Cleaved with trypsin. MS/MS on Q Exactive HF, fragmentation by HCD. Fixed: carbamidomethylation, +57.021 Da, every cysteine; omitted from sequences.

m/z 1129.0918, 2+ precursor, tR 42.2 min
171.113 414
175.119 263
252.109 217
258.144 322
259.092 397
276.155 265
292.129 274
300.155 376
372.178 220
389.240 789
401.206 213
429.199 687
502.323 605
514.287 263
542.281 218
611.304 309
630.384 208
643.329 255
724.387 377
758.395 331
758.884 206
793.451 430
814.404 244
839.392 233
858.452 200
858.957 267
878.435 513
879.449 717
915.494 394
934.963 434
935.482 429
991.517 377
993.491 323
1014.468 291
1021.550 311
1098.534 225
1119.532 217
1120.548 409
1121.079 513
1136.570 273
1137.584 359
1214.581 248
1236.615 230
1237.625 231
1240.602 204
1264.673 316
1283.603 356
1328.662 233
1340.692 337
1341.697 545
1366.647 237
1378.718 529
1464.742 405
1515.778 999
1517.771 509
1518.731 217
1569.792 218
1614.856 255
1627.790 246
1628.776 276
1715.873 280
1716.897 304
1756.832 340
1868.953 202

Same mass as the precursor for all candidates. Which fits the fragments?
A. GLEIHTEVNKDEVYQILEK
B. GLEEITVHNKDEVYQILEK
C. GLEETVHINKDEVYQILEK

Candidate B. A count of matched b and y ions gives 21 for A, 29 for B and 22 for C.

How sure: high
Peak identities: y12 at 1515.778, y3 at 389.240, b8 at 879.449, b4 at 429.199, y4 at 502.323, y11 at 1378.718, b15^2+ at 878.435, b16^2+ at 934.963, y6 at 793.451, b2 at 171.113, b13 at 1464.742, internal-EE at 259.092, b7-18 at 724.387, b17^2+ at 991.517, b3 at 300.155, y12^2+ at 758.395, b9 at 993.491, y2-18 at 258.144, y10 at 1264.673, y8 at 1021.550, y14 at 1715.873, internal-YQ at 292.129, y9 at 1136.570, y14^2+ isotope at 858.957, y2 at 276.155, a5 at 514.287, y13 at 1614.856, b6 at 643.329, b14 at 1627.790, b14^2+ at 814.404, b11 isotope at 1237.625, b11 at 1236.615, internal-LEE at 372.178, b5 at 542.281, internal-HN at 252.109, a4 at 401.206, y5 at 630.384, b16 at 1868.953, y14^2+ at 858.452